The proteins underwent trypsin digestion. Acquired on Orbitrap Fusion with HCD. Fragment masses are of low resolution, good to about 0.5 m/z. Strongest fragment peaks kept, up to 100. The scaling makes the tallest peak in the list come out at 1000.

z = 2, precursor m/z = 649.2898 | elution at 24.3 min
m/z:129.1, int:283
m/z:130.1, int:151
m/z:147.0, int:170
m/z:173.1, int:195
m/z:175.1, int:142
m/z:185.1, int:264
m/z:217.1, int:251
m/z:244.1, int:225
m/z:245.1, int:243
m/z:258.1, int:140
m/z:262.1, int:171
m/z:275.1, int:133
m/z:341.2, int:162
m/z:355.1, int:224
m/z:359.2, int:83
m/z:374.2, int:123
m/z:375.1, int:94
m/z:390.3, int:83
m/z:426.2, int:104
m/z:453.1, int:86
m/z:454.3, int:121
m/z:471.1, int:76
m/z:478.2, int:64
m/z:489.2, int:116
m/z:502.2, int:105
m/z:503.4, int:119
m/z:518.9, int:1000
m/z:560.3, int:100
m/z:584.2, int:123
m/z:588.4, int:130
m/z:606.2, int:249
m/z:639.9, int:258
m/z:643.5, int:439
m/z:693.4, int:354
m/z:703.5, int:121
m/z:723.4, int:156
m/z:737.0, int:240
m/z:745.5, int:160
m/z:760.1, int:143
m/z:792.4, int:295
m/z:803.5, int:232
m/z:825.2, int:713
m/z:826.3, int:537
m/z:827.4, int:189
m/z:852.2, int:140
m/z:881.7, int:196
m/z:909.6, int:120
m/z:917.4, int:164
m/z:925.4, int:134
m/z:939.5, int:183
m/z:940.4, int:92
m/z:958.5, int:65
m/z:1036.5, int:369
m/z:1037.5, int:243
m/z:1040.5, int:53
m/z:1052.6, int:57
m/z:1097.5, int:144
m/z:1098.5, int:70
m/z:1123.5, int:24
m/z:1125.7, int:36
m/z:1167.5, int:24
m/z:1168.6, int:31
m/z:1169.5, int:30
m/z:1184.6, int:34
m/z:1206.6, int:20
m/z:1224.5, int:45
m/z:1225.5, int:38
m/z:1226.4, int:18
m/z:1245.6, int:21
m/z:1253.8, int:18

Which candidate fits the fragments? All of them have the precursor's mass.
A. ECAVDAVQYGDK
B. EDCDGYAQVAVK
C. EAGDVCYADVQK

Select C (EAGDVCYADVQK).

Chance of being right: 0.99
Ions assigned: 826.3 y7 | 129.1 y1-H2O | 355.1 b4-H2O | 173.1 a2 | 827.4 y7 iso1 | 147.0 y1 | 723.4 y6 | 1097.5 y10 | 258.1 b3 | 925.4 y8 | 275.1 y2 | 374.2 y3 | 454.3 b5-H2O | 489.2 y4 | 560.3 y5 | 471.1 y4-H2O | 1098.5 y10 iso1 | 1040.5 y9 | 1168.6 y11 | 1123.5 a11